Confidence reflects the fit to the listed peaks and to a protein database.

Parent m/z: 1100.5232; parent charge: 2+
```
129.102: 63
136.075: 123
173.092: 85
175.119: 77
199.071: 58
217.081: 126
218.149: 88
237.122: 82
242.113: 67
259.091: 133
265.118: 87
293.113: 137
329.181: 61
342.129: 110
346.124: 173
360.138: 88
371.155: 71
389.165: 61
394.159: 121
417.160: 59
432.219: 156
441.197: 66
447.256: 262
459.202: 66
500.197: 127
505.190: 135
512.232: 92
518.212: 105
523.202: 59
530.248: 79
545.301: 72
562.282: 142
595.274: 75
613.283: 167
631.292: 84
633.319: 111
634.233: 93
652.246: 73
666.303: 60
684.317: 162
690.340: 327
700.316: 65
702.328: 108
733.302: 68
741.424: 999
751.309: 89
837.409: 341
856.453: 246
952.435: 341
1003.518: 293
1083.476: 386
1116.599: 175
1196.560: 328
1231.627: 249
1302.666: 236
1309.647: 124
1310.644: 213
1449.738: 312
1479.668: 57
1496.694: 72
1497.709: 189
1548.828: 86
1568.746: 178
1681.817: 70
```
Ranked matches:
* EETYEVFADLFDPVIQER	confident
Elemental formula: C100H146N22O34; Monoisotopic mass: 2199.0372 Da; Matched intensity: 44%; Bond coverage: 14 of 17; Protein match: Creatine kinase U-type, mitochondrial (CKMT1A, P12532); Protein positions: 112-129; Taxon: Homo sapiens; Order not shown by the fragments: P13-V14, Q16-E17
Peak labels:
```
129.102: 63 = ?
136.075: 123 = immonium Y
173.092: 85 = ?
175.119: 77 = y1
199.071: 58 = ?
217.081: 126 = ?
218.149: 88 = ?
237.122: 82 = internal TY-CO
242.113: 67 = ?
259.091: 133 = b2
265.118: 87 = internal TY
293.113: 137 = internal YE
329.181: 61 = ?
342.129: 110 = b3-H2O
346.124: 173 = ?
360.138: 88 = b3
371.155: 71 = ?
389.165: 61 = ?
394.159: 121 = internal ETY
417.160: 59 = ?
432.219: 156 = y3
441.197: 66 = ?
447.256: 262 = ?
459.202: 66 = ?
500.197: 127 = ?
505.190: 135 = b4-H2O
512.232: 92 = ?
518.212: 105 = ?
523.202: 59 = b4
530.248: 79 = ?
545.301: 72 = y4
562.282: 142 = ?
595.274: 75 = ?
613.283: 167 = ?
631.292: 84 = ?
633.319: 111 = ?
634.233: 93 = b5-H2O
652.246: 73 = b5
666.303: 60 = ?
684.317: 162 = ?
690.340: 327 = ?
700.316: 65 = ?
702.328: 108 = ?
733.302: 68 = b6-H2O
741.424: 999 = y6
751.309: 89 = b6
837.409: 341 = ?
856.453: 246 = y7
952.435: 341 = ?
1003.518: 293 = y8
1083.476: 386 = ?
1116.599: 175 = y9
1196.560: 328 = ?
1231.627: 249 = y10
1302.666: 236 = y11
1309.647: 124 = ?
1310.644: 213 = ?
1449.738: 312 = y12
1479.668: 57 = ?
1496.694: 72 = ?
1497.709: 189 = ?
1548.828: 86 = ?
1568.746: 178 = ?
1681.817: 70 = ?
```

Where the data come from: Source species: Homo sapiens. Fragmentation mode: HCD.